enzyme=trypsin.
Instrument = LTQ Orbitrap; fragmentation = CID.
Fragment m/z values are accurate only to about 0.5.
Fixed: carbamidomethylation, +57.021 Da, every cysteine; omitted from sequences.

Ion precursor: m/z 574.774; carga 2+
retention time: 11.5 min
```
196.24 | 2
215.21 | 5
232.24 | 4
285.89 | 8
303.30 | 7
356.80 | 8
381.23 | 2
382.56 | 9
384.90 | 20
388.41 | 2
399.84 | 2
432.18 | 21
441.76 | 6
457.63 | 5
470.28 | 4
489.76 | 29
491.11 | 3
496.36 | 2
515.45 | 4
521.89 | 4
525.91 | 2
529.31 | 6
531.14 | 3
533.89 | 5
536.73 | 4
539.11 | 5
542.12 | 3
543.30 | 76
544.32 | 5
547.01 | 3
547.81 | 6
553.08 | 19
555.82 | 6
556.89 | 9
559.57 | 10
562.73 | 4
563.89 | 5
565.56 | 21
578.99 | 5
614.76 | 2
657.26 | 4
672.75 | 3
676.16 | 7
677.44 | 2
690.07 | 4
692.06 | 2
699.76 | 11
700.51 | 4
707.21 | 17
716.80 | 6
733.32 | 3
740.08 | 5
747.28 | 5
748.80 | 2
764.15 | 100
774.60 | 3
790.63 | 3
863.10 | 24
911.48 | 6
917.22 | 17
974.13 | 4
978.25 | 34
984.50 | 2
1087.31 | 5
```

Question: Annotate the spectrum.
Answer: 578.99: y5; 707.21: y6 +Q; 764.15: y7 +G; 382.56: y7++; 863.10: y8 +V; 978.25: y9 +D; 489.76: y9++; 285.89: b3 +AVD; 384.90: b4 +V; 917.22: b9; 974.13: b10 +G; 690.07: y6-NH3; 553.08: b6-NH3; 432.18: y4 or y8++; 565.56: parent-H2O++

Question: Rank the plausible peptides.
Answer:
1. AVDVGQM[Oxidation]EAGR (confidence 99%)

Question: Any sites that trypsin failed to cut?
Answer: No.

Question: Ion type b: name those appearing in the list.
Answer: b3, b4, b9 and b10.

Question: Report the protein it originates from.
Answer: Amino acid ABC transporter substrate-binding protein (PAAT family) /amino acid ABC transporter membrane protein (PAAT family) (C8U37_12315, A0A2T5IBW2), residues 613 to 623.